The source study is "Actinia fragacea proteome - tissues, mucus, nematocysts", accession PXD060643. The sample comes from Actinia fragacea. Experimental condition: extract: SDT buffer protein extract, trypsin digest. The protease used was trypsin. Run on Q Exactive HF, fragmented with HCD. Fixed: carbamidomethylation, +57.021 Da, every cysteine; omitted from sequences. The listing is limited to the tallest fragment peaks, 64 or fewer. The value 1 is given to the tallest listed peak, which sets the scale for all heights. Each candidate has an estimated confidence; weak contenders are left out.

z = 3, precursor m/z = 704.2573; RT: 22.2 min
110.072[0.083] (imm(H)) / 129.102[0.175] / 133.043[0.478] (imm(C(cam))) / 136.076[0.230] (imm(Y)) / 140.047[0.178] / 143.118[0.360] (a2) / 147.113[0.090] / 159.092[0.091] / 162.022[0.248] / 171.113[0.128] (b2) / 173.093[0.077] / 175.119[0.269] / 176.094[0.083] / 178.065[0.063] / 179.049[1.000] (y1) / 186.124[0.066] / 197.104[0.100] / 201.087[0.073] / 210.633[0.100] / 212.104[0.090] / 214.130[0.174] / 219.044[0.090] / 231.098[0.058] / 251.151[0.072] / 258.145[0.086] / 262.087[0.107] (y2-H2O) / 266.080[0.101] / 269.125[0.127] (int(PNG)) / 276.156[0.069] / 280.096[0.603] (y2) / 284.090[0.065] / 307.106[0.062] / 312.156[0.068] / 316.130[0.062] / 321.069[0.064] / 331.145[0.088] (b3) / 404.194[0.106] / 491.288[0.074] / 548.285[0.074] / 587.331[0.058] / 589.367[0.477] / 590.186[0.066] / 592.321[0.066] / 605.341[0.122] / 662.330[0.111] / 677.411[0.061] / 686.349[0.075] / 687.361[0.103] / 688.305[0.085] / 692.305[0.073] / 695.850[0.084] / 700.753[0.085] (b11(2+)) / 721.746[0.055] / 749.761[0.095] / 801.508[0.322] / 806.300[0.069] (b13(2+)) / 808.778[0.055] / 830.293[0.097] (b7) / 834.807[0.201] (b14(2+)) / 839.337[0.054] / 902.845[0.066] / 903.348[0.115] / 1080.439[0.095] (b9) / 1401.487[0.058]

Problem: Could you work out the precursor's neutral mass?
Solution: 2109.750 Da, where the mass equals 3 times (m/z − 1.00728).

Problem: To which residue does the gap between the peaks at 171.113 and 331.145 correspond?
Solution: For a gap of 160.032, the match is cysteine (C) with carbamidomethylation, with residue mass 160.031.

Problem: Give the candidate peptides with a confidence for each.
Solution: AVCCSDHIHCCPNGYTC - 99%

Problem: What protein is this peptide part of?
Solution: Progranulin-like (LOC116298313, A0A6P8IC93, Actinia tenebrosa), residues 154 to 170.